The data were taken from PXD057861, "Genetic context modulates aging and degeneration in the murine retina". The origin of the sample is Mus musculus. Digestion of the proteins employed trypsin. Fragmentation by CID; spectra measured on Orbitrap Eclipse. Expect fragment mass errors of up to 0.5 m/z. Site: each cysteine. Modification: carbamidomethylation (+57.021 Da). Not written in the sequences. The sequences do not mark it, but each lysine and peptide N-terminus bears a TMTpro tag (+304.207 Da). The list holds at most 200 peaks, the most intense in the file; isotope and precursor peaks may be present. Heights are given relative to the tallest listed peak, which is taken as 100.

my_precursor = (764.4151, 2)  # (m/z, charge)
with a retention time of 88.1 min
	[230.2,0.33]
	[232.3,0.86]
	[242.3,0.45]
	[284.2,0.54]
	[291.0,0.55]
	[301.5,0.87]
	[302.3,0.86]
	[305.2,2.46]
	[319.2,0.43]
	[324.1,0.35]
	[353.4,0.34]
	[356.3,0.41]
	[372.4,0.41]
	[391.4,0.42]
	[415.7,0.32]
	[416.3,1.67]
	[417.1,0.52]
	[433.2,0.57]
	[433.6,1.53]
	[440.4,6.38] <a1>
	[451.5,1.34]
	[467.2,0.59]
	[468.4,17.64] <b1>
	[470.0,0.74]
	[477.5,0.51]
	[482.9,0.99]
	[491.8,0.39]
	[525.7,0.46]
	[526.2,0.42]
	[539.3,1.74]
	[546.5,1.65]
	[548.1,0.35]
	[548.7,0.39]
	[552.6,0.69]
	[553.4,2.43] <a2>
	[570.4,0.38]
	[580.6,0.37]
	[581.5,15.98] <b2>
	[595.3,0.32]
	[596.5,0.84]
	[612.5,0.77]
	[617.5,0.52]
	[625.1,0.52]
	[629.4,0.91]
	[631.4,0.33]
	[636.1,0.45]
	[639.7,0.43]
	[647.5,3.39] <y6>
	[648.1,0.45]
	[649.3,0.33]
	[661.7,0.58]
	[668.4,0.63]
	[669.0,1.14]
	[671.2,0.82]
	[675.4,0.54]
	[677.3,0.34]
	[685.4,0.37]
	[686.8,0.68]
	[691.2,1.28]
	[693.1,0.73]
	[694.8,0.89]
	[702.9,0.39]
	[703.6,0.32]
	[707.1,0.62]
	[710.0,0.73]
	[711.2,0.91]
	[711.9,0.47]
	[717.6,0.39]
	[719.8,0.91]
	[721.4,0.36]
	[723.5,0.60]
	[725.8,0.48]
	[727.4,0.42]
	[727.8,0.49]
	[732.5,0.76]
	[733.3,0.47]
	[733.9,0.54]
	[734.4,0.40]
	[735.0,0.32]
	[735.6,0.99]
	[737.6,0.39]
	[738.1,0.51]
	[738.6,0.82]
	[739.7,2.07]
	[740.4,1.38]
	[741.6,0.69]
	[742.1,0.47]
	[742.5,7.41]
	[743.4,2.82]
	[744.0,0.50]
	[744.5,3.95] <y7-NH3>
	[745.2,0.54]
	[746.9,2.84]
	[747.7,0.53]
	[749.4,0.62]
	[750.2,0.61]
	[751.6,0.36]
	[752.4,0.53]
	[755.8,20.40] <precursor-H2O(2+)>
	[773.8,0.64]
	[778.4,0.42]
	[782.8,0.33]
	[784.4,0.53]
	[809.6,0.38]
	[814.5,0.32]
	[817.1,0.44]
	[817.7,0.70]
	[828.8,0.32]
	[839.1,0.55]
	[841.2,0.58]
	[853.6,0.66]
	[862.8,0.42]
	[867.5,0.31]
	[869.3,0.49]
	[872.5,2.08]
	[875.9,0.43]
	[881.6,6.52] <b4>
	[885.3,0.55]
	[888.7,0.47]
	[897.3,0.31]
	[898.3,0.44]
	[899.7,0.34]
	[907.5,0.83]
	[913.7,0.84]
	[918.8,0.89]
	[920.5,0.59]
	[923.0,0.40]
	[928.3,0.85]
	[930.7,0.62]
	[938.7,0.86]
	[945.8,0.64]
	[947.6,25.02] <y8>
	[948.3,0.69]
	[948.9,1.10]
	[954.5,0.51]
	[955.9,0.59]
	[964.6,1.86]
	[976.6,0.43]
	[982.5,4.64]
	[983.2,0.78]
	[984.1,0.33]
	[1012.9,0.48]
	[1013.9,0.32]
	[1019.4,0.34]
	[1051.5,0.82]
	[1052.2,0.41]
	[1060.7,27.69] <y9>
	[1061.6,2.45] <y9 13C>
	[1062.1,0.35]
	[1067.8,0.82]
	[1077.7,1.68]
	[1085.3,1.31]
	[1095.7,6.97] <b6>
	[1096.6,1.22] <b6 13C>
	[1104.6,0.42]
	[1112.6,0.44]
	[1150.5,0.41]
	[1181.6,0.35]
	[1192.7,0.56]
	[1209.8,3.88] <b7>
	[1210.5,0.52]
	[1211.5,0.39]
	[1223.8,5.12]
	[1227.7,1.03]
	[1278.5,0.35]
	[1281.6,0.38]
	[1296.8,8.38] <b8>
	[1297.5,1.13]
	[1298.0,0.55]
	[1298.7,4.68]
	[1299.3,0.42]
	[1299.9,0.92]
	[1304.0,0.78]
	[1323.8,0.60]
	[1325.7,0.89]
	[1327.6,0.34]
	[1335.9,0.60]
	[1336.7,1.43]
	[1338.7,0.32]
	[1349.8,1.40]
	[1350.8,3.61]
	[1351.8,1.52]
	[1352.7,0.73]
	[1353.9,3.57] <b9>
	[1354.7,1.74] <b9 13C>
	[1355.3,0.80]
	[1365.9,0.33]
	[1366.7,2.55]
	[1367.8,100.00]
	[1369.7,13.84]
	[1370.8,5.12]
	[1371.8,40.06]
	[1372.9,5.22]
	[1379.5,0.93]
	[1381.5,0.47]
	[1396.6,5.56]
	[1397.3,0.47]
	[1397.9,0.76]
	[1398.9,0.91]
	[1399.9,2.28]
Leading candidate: YIWNTLNSGR
Estimated probability: 99%
Mods: only the fixed ones; Theoretical neutral mass: 1526.8166 Da; Explained intensity: 33%; Cleavages seen: 7 of 9; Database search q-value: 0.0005; Stretches of unproven order: W3-N4, T5-L6